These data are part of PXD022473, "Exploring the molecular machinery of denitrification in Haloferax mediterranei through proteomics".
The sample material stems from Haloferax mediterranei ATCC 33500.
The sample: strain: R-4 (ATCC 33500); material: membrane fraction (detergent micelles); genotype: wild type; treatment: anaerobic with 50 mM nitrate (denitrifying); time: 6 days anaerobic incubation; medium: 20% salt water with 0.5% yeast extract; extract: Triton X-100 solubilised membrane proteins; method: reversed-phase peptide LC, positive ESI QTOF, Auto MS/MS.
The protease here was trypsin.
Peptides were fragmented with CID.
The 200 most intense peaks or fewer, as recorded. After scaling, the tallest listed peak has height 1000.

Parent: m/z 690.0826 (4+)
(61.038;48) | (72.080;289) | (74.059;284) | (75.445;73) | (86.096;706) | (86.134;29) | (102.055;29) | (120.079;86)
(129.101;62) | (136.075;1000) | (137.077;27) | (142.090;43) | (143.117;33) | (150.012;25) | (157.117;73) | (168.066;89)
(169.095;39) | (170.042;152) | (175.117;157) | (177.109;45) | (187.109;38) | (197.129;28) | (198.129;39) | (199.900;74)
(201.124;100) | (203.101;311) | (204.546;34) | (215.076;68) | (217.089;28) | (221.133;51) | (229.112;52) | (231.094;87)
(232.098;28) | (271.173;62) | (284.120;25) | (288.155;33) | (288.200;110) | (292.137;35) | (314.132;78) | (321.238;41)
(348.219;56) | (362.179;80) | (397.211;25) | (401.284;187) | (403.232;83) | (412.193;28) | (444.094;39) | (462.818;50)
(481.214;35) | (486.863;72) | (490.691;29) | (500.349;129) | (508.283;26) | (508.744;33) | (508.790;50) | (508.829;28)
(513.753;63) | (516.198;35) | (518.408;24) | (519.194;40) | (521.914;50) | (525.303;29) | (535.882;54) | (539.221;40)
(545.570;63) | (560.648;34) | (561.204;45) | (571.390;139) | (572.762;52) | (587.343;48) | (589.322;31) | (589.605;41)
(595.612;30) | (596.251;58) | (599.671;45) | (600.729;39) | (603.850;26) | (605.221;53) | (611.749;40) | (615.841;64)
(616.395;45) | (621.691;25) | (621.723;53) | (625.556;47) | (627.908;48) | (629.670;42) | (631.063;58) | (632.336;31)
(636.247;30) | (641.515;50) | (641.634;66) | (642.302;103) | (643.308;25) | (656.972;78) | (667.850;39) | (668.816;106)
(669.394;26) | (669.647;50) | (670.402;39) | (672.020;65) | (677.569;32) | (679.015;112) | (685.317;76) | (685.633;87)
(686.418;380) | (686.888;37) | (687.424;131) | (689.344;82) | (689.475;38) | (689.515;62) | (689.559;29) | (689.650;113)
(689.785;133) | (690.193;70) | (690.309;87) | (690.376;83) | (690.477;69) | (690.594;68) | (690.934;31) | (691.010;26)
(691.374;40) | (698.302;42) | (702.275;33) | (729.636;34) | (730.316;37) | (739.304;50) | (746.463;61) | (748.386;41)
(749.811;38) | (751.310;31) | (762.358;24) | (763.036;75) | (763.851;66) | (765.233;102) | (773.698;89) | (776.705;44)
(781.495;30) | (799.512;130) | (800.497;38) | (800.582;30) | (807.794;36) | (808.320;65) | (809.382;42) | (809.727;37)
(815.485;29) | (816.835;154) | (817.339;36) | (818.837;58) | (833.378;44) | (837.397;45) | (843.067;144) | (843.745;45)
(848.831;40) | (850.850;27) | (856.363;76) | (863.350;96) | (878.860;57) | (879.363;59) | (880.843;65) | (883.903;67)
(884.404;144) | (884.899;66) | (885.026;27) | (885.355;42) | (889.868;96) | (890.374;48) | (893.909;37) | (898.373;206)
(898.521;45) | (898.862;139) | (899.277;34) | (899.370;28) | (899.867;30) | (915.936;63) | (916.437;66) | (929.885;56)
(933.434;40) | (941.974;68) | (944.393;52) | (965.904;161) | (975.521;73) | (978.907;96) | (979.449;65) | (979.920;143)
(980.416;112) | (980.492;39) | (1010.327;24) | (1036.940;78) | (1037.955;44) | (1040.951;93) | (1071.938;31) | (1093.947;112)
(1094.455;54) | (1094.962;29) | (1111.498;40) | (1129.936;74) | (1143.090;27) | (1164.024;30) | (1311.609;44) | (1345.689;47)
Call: TETVSATTTVPNDYNYYIDAVLLR + a calcium ion in place of two protons (+37.947 Da) (site open)
Certainty: weak, 40%
Not ruled out: none
Observed mass: 2756.301 Da
Fragment annotation: Imm-V = 72.080 | a1 = 74.059 | Imm-L/I = 86.096 | Imm-E = 102.055 | Imm-Y = 136.075 | Imm-Y isotope = 137.077 | y1 = 175.117 | a2 = 203.101 | b2 = 231.094 | b2 isotope = 232.098 | y2-NH3 = 271.173 | int TVS = 288.155 | y2 = 288.200 | b3-H2O = 314.132 | y3 = 401.284 | y4 = 500.349 | y5 = 571.390 | y6-NH3 = 669.394 | y6 = 686.418 | y6 isotope = 687.424 | y7-H2O = 781.495 | y7 = 799.512 | y14^2 = 883.903 | y15^2 = 933.434 | y19-H2O^2 = 1111.498 | y20^2 = 1164.024